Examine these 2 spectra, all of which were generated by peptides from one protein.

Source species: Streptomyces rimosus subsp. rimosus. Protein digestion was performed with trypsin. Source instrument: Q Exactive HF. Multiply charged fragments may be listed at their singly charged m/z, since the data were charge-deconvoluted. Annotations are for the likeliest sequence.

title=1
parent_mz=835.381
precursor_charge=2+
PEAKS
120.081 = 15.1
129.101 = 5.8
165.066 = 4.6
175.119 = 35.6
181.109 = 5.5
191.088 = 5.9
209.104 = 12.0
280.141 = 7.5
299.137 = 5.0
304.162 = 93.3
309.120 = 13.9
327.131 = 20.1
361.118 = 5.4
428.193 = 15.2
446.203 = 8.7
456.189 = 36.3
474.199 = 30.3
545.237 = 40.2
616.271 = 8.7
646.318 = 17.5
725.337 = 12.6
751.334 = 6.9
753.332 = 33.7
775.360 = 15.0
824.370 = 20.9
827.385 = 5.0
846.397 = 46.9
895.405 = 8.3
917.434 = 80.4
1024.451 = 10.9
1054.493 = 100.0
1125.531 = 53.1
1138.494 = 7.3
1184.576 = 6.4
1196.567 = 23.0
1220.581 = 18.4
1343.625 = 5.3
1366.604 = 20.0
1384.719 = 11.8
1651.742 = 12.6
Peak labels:
| m/z | ion |
|---|---|
| 1054.49 | y9+ |
| 304.16 | y2+ |
| 917.43 | y8+ |
| 1125.53 | y10+ |
| 846.40 | y7+ |
| 545.24 | b6+ |
| 456.19 | b5-H2O+ |
| 175.12 | y1+ |
| 753.33 | b8+ |
| 474.20 | b5+ |
| 1196.57 | y11+ |
| 824.37 | b9+ |
| 327.13 | b4+ |
| 1366.60 | b14+ |
| 646.32 | y5+ |
| 120.08 | immonium F |
| 775.36 | y6+ |
| 309.12 | b4-H2O+ |
| 725.34 | a8+ |
| 209.10 | internal AH |
| 1024.45 | b11+ |
| 616.27 | b7+ |
| 446.20 | a5+ |
| 895.41 | b10+ |
| 280.14 | internal AAH |
| 1138.49 | b12+ |
| 181.11 | internal AH-CO |
| 1343.63 | y12+ |
| 299.14 | a4+ |
| 165.07 | b2-H2O+ |
Likeliest peptide: (pyro)-QAGSFAAHAAENLDER [0.99]

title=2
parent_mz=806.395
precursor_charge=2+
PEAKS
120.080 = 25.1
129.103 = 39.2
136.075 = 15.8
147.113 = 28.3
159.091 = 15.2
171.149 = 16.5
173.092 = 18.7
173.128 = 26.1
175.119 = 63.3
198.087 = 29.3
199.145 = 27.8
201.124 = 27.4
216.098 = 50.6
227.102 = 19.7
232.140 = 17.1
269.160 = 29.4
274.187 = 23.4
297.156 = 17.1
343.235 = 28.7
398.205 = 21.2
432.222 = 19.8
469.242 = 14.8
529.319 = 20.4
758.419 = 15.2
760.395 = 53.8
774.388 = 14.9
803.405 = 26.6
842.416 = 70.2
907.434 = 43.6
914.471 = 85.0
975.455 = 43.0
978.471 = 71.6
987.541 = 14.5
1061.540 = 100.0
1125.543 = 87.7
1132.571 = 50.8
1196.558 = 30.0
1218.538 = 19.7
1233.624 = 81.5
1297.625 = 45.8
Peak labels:
| m/z | ion |
|---|---|
| 1061.54 | y9-CH4SO+ |
| 1125.54 | y9+ |
| 914.47 | y8-CH4SO+ |
| 1233.62 | y11-CH4SO+ |
| 978.47 | y8+ |
| 175.12 | y1+ |
| 760.40 | y6+ |
| 1132.57 | y10-CH4SO+ |
| 216.10 | b3+ |
| 1297.63 | y11+ |
| 907.43 | y7+ |
| 198.09 | b3-H2O+ |
| 120.08 | immonium F |
| 398.21 | b5-H2O+ |
| 432.22 | y3+ |
| 297.16 | b4-H2O+ |
| 469.24 | b6-H2O+ |
Likeliest peptide: AGSVTAFAM(ox)TNLQER [0.99]

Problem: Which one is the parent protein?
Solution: Large ribosomal subunit assembly factor BipA (typA, A0ABY3Z130).

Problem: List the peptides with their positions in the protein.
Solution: QAGSFAAHAAENLDER (30-45), AGSVTAFAMTNLQER (521-535).

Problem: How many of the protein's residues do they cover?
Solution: The peptides include 31 of the 634 residues of the protein (5%).